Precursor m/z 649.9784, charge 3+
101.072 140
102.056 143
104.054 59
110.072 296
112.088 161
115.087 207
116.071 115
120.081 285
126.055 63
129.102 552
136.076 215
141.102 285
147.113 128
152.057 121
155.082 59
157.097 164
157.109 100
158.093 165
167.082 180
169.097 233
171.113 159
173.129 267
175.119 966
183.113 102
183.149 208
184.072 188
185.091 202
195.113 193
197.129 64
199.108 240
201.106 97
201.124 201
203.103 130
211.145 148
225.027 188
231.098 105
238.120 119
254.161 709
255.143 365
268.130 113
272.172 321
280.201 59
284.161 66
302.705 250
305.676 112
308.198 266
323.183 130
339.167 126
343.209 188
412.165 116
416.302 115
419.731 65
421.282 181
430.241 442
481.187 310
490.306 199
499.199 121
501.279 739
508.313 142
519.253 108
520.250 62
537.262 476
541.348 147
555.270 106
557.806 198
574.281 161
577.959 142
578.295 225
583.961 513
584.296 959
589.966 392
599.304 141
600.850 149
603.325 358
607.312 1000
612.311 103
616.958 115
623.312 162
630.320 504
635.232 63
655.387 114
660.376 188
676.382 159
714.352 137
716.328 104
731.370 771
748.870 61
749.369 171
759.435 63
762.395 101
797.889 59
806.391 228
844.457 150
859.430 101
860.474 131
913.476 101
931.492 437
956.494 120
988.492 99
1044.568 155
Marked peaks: {"immonium E": 102.056, "immonium M": 104.054, "immonium R-NH3": 112.088, "y1-H2O": 157.109, "y1-NH3": 158.093, "y1": 175.119, "b3-H2O": 184.072, "y2-H2O": 254.161, "y2-NH3": 255.143, "y2": 272.172, "internal PPI": 308.198, "y3": 343.209, "b5-H2O": 412.165, "internal PPIL": 421.282, "y4": 430.241, "b6-H3PO4": 499.199, "y5": 501.279, "internal PPILS": 508.313, "y6-H2O": 612.311, "y6": 630.320, "y13 2+": 676.382, "y7": 731.370, "b9-H3PO4": 806.391, "y8": 844.457, "y9-H2O": 913.476, "y9": 931.492, "y10": 1044.568}
Sequences that fit:
* SGGPMS[Phospho]PPILSLTEASAPR (0.70)
* S[Phospho]GGPMSPPILSLTEASAPR (0.25)
Protein match: HbrB-like protein (NCU01542, Q7RWZ2)

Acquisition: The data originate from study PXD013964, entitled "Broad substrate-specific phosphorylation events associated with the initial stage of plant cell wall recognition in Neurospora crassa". The analysed material came from Neurospora crassa. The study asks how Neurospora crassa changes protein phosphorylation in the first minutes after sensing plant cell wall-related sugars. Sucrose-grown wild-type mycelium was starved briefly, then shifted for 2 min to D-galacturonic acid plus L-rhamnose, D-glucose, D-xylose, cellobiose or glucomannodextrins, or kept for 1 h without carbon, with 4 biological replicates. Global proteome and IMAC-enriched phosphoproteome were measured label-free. Conditions of this sample: strain: FGSC 2489; genotype: wild type; medium: Vogel's salts, pre-grown on 2% sucrose; treatment: D-glucose; dose: 2 mM; time: 2 minute; extract: IMAC phosphopeptide enrichment. The proteins were cleaved with trypsin. Instrument used: Q Exactive.